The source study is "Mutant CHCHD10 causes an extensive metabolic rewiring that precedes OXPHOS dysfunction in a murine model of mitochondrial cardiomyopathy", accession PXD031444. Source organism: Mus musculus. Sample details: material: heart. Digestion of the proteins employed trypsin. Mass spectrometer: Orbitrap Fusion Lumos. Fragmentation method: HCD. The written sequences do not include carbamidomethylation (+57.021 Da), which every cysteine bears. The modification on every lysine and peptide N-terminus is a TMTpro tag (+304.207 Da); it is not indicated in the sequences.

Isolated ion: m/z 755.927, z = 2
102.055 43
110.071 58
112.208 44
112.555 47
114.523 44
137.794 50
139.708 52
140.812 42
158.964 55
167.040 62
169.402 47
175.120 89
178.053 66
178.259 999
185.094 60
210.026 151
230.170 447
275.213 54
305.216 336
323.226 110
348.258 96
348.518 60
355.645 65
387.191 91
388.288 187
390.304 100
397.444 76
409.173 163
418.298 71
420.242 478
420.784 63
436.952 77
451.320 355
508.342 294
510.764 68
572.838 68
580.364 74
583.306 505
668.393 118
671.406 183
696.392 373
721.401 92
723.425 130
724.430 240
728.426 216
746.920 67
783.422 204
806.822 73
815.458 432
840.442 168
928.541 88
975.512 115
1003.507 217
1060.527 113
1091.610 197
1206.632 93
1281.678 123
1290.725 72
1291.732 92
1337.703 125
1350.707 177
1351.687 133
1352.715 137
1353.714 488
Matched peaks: 451.320 -> y1 +K, 508.342 -> y2 +G, 671.406 -> y3 +Y, 728.426 -> y4 +G, 815.458 -> y5 +S, 928.541 -> y6 +I, 1091.610 -> y7 +Y, 420.242 -> b1 +D, 583.306 -> b2 +Y, 696.392 -> b3 +I, 783.422 -> b4 +S, 840.442 -> b5 +G, 1003.507 -> b6 +Y, 1060.527 -> b7 +G, 668.393 -> a3, 975.512 -> a6, 746.920 -> p-H2O²⁺, 305.216 -> intact tag
Best candidate: DYISGYGK
Est. probability: 99%
Mods: only the fixed ones; Molecular formula: C57[13C]14H109N11[15N]4O20; Matched intensity: 44%; Bond coverage: 7 of 7; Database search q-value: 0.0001; From protein: Ectonucleotide pyrophosphatase/phosphodiesterase family member 3 (Enpp3, Q6DYE8); Location: 629-636; Protein's organism: Mus musculus; Precursor neutral mass: 1509.839 Da; Order taken from the database: none